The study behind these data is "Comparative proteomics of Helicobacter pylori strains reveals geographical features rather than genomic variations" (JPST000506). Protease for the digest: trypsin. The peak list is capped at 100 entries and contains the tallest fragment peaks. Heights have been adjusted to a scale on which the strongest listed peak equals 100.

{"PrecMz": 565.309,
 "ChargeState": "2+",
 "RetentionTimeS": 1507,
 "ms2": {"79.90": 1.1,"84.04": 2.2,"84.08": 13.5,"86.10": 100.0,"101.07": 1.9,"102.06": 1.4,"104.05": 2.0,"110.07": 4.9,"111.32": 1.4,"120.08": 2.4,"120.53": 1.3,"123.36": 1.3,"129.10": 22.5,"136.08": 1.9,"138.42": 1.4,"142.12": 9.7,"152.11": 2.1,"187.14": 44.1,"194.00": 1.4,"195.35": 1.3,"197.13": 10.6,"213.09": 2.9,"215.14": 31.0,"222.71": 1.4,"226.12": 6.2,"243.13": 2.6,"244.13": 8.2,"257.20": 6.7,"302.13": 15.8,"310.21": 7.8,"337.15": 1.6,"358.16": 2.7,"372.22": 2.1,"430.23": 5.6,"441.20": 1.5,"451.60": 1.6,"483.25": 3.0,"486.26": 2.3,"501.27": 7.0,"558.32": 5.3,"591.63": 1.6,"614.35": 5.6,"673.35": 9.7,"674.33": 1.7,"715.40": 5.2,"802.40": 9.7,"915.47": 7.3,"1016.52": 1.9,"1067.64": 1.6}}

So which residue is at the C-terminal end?
Alanine, A.

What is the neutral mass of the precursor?
The neutral mass is 1128.603 Da, from (m/z − 1.00728) × 2.

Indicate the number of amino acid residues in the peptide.
Number of residues: 10.

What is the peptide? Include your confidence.
ITLEDKKPDA
P(correct): 99%

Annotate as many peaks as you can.
302.13 (y3); 430.23 (y4); 558.32 (y5); 673.35 (y6); 802.40 (y7); 915.47 (y8); 1016.52 (y9); 215.14 (b2); 197.13 (b2-H2O); 310.21 (b3-H2O); 187.14 (a2); 213.09 (int PD); 243.13 (int LE); 244.13 (int DK); 257.20 (int KK); 358.16 (int LED); 372.22 (int DKK); 486.26 (int LEDK); 501.27 (int EDKK); 84.04 (imm. E-H2O); 84.08 (imm. K-NH3); 86.10 (imm. L/I); 102.06 (imm. E)

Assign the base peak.
The identity of the m/z 86.10 peak is imm. L/I: the immonium ion of leucine or isoleucine.